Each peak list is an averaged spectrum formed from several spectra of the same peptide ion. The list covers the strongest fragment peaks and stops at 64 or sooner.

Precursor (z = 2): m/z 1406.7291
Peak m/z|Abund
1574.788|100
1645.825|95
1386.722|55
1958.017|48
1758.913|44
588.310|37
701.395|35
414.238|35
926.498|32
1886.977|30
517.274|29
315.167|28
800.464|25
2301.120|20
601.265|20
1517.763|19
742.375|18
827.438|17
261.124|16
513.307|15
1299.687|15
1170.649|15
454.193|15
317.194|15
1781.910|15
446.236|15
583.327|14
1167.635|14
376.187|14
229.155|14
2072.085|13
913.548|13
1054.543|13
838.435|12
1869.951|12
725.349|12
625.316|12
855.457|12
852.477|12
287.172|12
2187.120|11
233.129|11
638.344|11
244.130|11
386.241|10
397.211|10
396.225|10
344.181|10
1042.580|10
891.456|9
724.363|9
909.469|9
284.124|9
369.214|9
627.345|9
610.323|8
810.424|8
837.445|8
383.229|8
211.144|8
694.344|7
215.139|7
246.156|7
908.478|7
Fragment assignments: y2 +AR = 246.16, y3 +A = 317.19, y4 +E = 446.24, y5 +A = 517.27, y6 +A = 588.31, y7 +L = 701.40, y8 +V = 800.46, y9 +I = 913.55, y11 +QE = 1170.65, y12 +E = 1299.69, y13 +S = 1386.72, y14 +M = 1517.76, y15 +G = 1574.79, y16 +A = 1645.83, y17 +L = 1758.91, y18 +Q = 1886.98, y19 +A = 1958.02, b4 = 315.17, b5 +V = 414.24, b6 +V = 513.31, b7 +N = 627.35, b8 +D = 742.38, b9 +I = 855.46, b10 +A = 926.50, b12 +QL = 1167.64, y18-NH3 = 1869.95, b5-H2O = 396.23, b7-NH3 = 610.32, b8-H2O = 724.36, b8-NH3 = 725.35, b9-H2O = 837.45, b9-NH3 = 838.44, b10-H2O = 908.48, b10-NH3 = 909.47, a4 = 287.17, a5 = 386.24
Assignment: SGGLVVNDIAQLAGMSEQEIVLAAEAAR (99%)
Modified residues: none
Formula: C119H202N34O42S
Matched intensity: 72%
Bonds covered: 22 of 27
Residues whose order the peaks leave open: S1-L4, Q18-E19, A27-R28

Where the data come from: Organism: Escherichia coli. MS/MS fragmentation: HCD.